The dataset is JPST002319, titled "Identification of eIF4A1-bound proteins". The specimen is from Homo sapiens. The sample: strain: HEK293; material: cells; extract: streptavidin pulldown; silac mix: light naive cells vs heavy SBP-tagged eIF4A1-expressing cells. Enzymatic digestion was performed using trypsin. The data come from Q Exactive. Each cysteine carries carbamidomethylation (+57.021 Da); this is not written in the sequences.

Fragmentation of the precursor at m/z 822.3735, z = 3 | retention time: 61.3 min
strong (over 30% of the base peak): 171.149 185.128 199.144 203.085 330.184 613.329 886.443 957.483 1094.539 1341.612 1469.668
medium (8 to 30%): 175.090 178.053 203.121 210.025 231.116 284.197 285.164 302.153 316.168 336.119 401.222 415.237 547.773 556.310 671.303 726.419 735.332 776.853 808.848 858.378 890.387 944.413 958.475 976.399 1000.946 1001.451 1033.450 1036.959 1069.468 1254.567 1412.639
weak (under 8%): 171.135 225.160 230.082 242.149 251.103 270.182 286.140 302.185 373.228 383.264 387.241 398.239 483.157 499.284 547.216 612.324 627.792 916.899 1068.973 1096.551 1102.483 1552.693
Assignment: VVMALGDYM(ox)GASCHACIGGTNVR(+10) (confidence 99%)
PTMs: oxidation on M9 and a heavy SILAC label on R23 | Molecular formula: C94[13C]6H163N27[15N]4O33S4 | Calculated monoisotopic mass: 2464.0995 Da | Error: -0.3 ppm | Intensity explained: 81% | Bonds covered: 20 of 22 | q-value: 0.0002 | Source protein: Eukaryotic initiation factor 4A-I (EIF4A1, P60842) | Organism: Homo sapiens
Peaks accounted for:
199.144 b_2
171.149 a_2
613.329 y_6
957.483 y_9
886.443 y_8
330.184 b_3
203.085 int MA
1341.612 y_12
1094.539 y_10
1469.668 y_14
185.128 y_1
735.332 y_14^2+
302.153 int VMA
401.222 b_4
944.413 y_18-CH4SO^2+
976.399 y_18^2+
726.419 y_7
284.197 y_2
1254.567 y_11
316.168 int MAL
175.090 int MA-CO
231.116 int VM
890.387 y_16^2+
776.853 y_15-CH4SO^2+
415.237 int VMAL
556.310 y_5
547.773 y_10^2+
808.848 y_15^2+
671.303 y_12^2+
336.119 int GDY
203.121 int VM-CO
1412.639 y_13
398.239 y_3
1552.693 y_15-CH4SO
373.228 a_4
286.140 int LGD
242.149 int ALG
302.185 a_3
499.284 y_4
627.792 y_11^2+
483.157 int GDYM(ox)